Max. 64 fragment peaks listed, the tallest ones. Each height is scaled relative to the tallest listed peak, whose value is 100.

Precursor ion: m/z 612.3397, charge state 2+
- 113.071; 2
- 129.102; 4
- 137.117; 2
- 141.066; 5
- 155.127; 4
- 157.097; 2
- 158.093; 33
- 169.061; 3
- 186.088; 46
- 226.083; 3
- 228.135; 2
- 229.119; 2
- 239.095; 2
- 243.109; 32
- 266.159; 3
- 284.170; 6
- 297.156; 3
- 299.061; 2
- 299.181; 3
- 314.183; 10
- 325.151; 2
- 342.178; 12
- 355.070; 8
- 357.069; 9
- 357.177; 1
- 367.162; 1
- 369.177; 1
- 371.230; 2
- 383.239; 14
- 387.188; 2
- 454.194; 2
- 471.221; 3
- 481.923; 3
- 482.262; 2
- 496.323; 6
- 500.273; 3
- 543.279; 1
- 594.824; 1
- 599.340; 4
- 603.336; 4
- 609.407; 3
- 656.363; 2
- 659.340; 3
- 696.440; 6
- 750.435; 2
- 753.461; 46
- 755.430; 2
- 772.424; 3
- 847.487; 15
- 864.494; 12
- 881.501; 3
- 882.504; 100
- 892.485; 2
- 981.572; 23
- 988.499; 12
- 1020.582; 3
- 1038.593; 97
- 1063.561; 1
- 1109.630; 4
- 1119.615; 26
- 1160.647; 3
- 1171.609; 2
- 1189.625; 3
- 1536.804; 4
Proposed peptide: NAGVEGSLIVEK(+8), almost certain, 99%
Chemical formula: C46[13C]6H90N12[15N]2O19
Mass error: -0.0 ppm
Share of listed intensity explained: 79%
Backbone bonds with an ion: 11 of 11
Protein: 60 kDa heat shock protein, mitochondrial (HSPD1, P10809)
Peaks accounted for: int(GV-28) (129.102), y1-18 (137.117), y1 (155.127), int(GV) (157.097), a2 (158.093), b2-17 (169.061), b2 (186.088), b3-17 (226.083), int(AGV) (228.135), int(VE) (229.119), b3 (243.109), y2-18 (266.159), y2 (284.170), a4 (314.183), b4-17 (325.151), b4 (342.178), int(AGVE) (357.177), int(GSLI) (371.230), y3 (383.239), int(EGSL) (387.188), b5-17 (454.194), b5 (471.221), y4 (496.323), precursor-18(2+) (603.336), y5 (609.407), y6 (696.440), y7 (753.461), y8-18 (864.494), y8 (882.504), y9 (981.572), y10-18 (1020.582), y10 (1038.593), y11 (1109.630)

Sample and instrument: The sample originates from Homo sapiens. Protease used: trypsin. Measurements were performed with Orbitrap Fusion Lumos as the instrument. The peak lists were processed by MaxQuant, which moves fragments of known charge to their 1+ m/z.